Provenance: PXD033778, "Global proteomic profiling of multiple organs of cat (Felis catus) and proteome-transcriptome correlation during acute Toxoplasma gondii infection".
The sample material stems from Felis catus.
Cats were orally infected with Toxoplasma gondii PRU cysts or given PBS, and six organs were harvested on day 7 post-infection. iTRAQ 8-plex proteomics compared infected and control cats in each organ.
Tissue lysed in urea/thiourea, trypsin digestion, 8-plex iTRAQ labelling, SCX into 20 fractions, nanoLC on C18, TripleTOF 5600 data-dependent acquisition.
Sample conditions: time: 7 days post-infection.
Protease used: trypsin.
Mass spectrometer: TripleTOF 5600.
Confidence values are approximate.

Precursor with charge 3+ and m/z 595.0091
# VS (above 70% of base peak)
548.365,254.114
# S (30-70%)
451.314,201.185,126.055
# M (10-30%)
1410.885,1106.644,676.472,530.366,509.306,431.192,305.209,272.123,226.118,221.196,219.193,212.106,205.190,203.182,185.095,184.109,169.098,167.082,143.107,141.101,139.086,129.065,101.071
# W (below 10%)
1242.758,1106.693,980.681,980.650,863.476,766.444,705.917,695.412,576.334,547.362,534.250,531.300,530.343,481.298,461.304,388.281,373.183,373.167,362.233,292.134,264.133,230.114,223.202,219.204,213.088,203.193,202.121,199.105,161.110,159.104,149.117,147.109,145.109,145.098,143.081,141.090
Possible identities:
  (ac)-TQTPAFDK(itraq8)PK(itraq8) (confidence 99%)
Modified residues: acetylation on the N-terminus, an iTRAQ 8-plex tag on K8 and an iTRAQ 8-plex tag on K10
Elemental formula: C67[13C]14H131N19[15N]2O23
Monoisotopic mass: 1782.0137 Da
Error: -4.6 ppm
Bond coverage: 6 of 9
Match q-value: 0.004
Organism: Felis catus
Order not shown by the fragments: T1-Q2, P4-A5, F6-D7
Fragment assignments:
101.07  imm. Q
254.11  b2-H2O
272.12  b2
305.21  whole tag
373.17  b3
431.19  internal PAFD
451.31  y1
548.37  y2
705.92  y7 2+
980.68  y3
1242.76  y5